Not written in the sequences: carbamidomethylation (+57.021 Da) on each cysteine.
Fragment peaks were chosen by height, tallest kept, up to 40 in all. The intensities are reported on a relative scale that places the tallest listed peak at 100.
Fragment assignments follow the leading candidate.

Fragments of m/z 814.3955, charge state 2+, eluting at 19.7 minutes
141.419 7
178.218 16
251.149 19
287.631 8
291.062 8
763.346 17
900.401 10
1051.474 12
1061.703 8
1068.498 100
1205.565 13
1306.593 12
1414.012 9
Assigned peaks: 251.149 [b2]; 900.401 [y8]; 1051.474 [y10-NH3]; 1068.498 [y10]; 1205.565 [y11]; 1306.593 [y12]
Match: LHATHPAGTAHQACR (prob. 0.90)
Elemental formula: C67H106N26O20S | Theoretical neutral mass: 1626.7797 Da | Explained intensity: 69% | Cleavages seen: 5 of 14 | Source protein: Transmembrane protein 132A (TMEM132A, Q24JP5) | Residues: 162-176 | Protein's organism: Homo sapiens | Order not shown by the fragments: L1-H2, P6-A7, G8-R15

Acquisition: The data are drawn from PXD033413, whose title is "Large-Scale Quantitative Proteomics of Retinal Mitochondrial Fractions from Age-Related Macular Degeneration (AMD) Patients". Material from Homo sapiens was analysed. Sample details: material: retinal pigment epithelium, organelle-enriched fraction; clinical group: early AMD (Minnesota Grading System stage 2). Digest: trypsin. MS used: Orbitrap Fusion Lumos.